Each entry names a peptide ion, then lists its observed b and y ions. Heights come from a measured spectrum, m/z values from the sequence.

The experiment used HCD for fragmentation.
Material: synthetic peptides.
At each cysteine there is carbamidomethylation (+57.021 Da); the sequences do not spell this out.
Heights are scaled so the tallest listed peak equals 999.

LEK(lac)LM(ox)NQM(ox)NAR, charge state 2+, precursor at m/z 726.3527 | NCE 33
ion 175.119: 191 [y1]
ion 243.134: 182 [b2]
ion 246.156: 143 [y2]
ion 360.199: 209 [y3]
ion 375.172: 34 [y6^2]
ion 443.250: 999 [b3]
ion 448.689: 38 [y7^2]
ion 505.231: 39 [y8^2]
ion 507.234: 246 [y4]
ion 556.334: 98 [b4]
ion 605.289: 96 [y9^2]
ion 635.293: 188 [y5]
ion 703.370: 21 [b5]
ion 749.336: 528 [y6]
ion 896.371: 611 [y7]
ion 945.471: 776 [b7]
ion 1009.455: 468 [y8]
ion 1209.571: 171 [y9]

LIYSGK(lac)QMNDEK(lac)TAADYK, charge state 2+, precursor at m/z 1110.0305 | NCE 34
ion 147.113: 423 [y1]
ion 227.175: 774 [b2]
ion 310.176: 999 [y2]
ion 425.203: 361 [y3]
ion 496.240: 382 [y4]
ion 567.277: 482 [y5]
ion 668.325: 444 [y6]
ion 1357.594: 347 [y11]

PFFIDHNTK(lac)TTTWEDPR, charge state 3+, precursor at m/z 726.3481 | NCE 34
ion 175.119: 279 [y1]
ion 245.128: 189 [b2]
ion 272.172: 999 [y2]
ion 392.197: 69 [b3]
ion 516.241: 58 [y4]
ion 702.321: 50 [y5]
ion 757.367: 42 [b6]
ion 803.368: 53 [y6]
ion 904.416: 42 [y7]
ion 1005.464: 44 [y8]
ion 1172.573: 46 [b9]

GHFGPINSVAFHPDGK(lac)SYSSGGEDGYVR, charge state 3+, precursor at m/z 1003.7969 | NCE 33
ion 175.119: 258 [y1]
ion 195.088: 999 [b2]
ion 342.156: 380 [b3]
ion 399.178: 98 [b4]
ion 494.272: 447 [y4]
ion 632.815: 87 [b12^2]
ion 873.384: 181 [y16^2]
ion 941.914: 98 [y17^2]
ion 980.495: 115 [b10]
ion 1026.449: 129 [y10]
ion 1264.622: 85 [b12]
ion 1276.544: 203 [y12]
ion 1306.107: 171 [y24^2]
ion 1334.617: 276 [y25^2]
ion 1408.151: 358 [y26^2]
ion 1533.682: 184 [y14]
ion 1745.761: 574 [y16]
ion 1882.820: 124 [y17]

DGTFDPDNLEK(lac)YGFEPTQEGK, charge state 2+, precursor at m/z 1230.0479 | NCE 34
ion 147.113: 121 [y1]
ion 204.134: 118 [y2]
ion 274.103: 199 [b3]
ion 333.177: 73 [y3]
ion 461.235: 114 [y4]
ion 562.283: 78 [y5]
ion 659.336: 999 [y6]
ion 788.378: 137 [y7]
ion 935.447: 81 [y8]
ion 992.468: 270 [y9]
ion 1155.532: 149 [y10]
ion 1355.648: 86 [y11]

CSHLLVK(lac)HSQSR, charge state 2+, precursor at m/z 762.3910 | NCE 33
ion 175.119: 52 [y1]
ion 262.151: 49 [y2]
ion 390.210: 32 [y3]
ion 477.242: 183 [y4]
ion 570.330: 30 [y9^2]
ion 614.300: 354 [y5]
ion 638.860: 324 [y10^2]
ion 682.376: 111 [y11^2]
ion 814.417: 618 [y6]
ion 913.485: 692 [y7]
ion 1026.569: 999 [y8]
ion 1139.653: 505 [y9]
ion 1276.712: 55 [y10]

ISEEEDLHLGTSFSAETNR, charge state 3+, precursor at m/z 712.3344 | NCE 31
ion 175.119: 999 [y1]
ion 201.123: 514 [b2]
ion 289.162: 39 [y2]
ion 330.166: 93 [b3]
ion 339.164: 36 [y6^2]
ion 390.210: 140 [y3]
ion 412.698: 19 [y7^2]
ion 456.215: 78 [y8^2]
ion 459.209: 62 [b4]
ion 519.252: 239 [y4]
ion 562.267: 32 [b10^2]
ion 588.251: 9 [b5]
ion 590.289: 387 [y5]
ion 612.791: 30 [b11^2]
ion 660.321: 260 [y12^2]
ion 677.321: 282 [y6]
ion 703.278: 38 [b6]
ion 716.863: 88 [y13^2]
ion 808.876: 20 [b15^2]
ion 816.362: 3 [b7]
ion 824.390: 47 [y7]
ion 838.897: 44 [y15^2]
ion 903.419: 216 [y16^2]
ion 923.921: 41 [b17^2]
ion 953.421: 171 [b8]
ion 967.940: 218 [y17^2]
ion 1066.505: 32 [b9]
ion 1069.491: 716 [y10]
ion 1123.527: 4 [b10]
ion 1182.575: 356 [y11]
ion 1311.606: 5 [b12]
ion 1319.634: 133 [y12]
ion 1432.718: 20 [y13]
ion 1547.745: 8 [y14]
ion 1676.787: 14 [y15]

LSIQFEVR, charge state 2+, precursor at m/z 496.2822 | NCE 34
ion 175.119: 999 [y1]
ion 201.123: 217 [b2]
ion 274.187: 147 [y2]
ion 403.230: 96 [y3]
ion 550.298: 214 [y4]
ion 678.357: 181 [y5]
ion 791.441: 392 [y6]
ion 878.473: 520 [y7]